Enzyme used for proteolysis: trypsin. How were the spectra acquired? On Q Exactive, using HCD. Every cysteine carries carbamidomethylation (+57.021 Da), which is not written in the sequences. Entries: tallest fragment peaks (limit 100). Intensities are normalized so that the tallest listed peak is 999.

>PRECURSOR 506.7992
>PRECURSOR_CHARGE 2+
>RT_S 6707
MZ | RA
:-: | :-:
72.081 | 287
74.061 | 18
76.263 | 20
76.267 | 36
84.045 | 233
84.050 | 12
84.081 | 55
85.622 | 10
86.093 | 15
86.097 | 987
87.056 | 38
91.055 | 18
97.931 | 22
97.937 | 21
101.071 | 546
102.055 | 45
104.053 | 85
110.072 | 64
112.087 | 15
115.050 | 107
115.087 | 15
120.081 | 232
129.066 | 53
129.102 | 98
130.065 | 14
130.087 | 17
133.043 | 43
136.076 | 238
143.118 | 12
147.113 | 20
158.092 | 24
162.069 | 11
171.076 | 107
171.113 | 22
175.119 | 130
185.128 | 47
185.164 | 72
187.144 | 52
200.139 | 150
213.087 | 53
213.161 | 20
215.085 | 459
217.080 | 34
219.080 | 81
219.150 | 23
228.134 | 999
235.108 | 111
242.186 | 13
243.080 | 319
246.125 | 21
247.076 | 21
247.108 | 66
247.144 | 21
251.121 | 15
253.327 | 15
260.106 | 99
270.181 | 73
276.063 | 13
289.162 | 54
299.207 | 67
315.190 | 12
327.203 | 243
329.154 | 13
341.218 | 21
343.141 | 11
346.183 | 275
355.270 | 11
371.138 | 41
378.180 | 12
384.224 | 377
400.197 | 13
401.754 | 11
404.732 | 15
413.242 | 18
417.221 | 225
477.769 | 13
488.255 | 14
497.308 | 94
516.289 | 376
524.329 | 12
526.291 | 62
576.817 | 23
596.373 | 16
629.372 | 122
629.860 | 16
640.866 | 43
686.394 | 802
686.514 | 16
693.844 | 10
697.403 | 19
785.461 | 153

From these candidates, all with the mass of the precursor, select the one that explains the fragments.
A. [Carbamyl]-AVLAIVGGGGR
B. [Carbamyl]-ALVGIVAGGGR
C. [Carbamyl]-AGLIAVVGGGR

Selected: B, [Carbamyl]-ALVGIVAGGGR.

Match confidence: probable
Explained peaks:
  175.12 y1
  289.16 y3
  346.18 y4
  417.22 y5
  516.29 y6
  629.37 y7
  315.19 y7^2
  686.39 y8
  785.46 y9
  115.05 b1
  228.13 b2
  327.20 b3
  384.22 b4
  497.31 b5
  596.37 b6
  158.09 y1-NH3
  329.15 y4-NH3
  400.20 y5-NH3
  87.06 a1
  200.14 a2
  299.21 a3
  101.07 int(AG-CO)
  129.07 int(AG)
  143.12 int(GI-CO)
  171.11 int(GI)
  185.16 int(LV-CO)
  213.16 int(LV)
  270.18 int(LVG)
  341.22 int(GIVA)
  72.08 immonium V
  86.10 immonium L/I
  112.09 immonium R-NH3